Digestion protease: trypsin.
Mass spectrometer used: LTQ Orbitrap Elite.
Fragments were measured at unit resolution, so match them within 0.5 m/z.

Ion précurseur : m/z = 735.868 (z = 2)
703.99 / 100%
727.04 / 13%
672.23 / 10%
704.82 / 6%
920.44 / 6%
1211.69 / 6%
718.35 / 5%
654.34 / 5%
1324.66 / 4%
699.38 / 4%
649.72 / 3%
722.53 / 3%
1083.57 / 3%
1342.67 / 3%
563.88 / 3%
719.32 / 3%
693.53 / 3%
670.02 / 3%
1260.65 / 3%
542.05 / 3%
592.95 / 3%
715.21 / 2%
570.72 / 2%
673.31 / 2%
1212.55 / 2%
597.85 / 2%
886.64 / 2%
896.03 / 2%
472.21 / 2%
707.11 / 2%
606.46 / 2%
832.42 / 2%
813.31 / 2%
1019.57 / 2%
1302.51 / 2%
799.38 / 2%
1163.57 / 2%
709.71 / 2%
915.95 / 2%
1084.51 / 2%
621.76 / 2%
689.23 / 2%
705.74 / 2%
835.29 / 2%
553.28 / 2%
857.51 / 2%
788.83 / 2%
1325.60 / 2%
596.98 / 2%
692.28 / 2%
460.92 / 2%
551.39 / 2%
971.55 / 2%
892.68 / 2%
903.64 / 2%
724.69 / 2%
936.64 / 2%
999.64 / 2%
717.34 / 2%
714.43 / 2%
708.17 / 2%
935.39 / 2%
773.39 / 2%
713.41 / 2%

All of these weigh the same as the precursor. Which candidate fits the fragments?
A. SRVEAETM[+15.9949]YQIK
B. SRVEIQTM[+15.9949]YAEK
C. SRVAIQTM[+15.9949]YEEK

A, i.e. SRVEAETM[+15.9949]YQIK. b and y ion matches: 14 for A, 7 for B and 6 for C.

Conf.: very high, 99%
Labelled peaks: 472.21 [b4], 672.23 [b6], 920.44 [b8], 1083.57 [b9], 1211.69 [b10], 1324.66 [b11], 654.34 [b6-H2O], 727.04 [parent-H2O++], 673.31 [b6 iso1], 1084.51 [b9 iso1], 1212.55 [b10 iso1], 1325.60 [b11 iso1]